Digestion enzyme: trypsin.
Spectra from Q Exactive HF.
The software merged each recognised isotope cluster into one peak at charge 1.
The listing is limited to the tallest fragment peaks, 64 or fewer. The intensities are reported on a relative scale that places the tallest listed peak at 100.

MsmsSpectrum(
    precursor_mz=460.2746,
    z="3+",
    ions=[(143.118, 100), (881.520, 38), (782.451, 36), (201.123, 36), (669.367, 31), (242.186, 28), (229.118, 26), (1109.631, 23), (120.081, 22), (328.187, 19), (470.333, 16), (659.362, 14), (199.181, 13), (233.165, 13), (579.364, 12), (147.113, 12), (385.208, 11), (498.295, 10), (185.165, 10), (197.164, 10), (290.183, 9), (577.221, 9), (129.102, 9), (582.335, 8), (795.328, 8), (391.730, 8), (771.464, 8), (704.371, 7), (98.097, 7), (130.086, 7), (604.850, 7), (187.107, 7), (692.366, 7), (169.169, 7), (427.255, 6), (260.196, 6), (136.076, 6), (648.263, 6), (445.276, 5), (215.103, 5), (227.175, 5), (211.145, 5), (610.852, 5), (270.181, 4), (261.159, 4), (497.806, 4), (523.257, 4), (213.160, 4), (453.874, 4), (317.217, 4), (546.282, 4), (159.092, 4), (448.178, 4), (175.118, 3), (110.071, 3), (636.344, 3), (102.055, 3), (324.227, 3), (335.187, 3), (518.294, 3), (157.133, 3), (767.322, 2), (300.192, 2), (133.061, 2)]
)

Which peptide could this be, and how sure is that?
[+57.0215]-IVDIVLSHQGIK (very likely)

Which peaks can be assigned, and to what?
y1 147.113; y2 260.196; y3 317.217; y4 445.276; y5 582.335; y6 669.367; y6(2+) 335.187; y7 782.451; y7(2+) 391.730; y8 881.520; y9(2+) 497.806; y10 1109.631; y11(2+) 604.850; b2 270.181; b3 385.208; b4 498.295; y1-H2O 129.102; y1-NH3 130.086; y3-NH3 300.192; a1 143.118; a2 242.186; IV-CO internal 185.165; VD-CO internal 187.107; LS internal 201.123; IV internal 213.160; VD internal 215.103; DI internal 229.118; VDI internal 328.187; VDIV internal 427.255; H immonium 110.071

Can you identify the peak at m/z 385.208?
m/z 385.208: b3, the first 3 residues (IVD), charge 1+.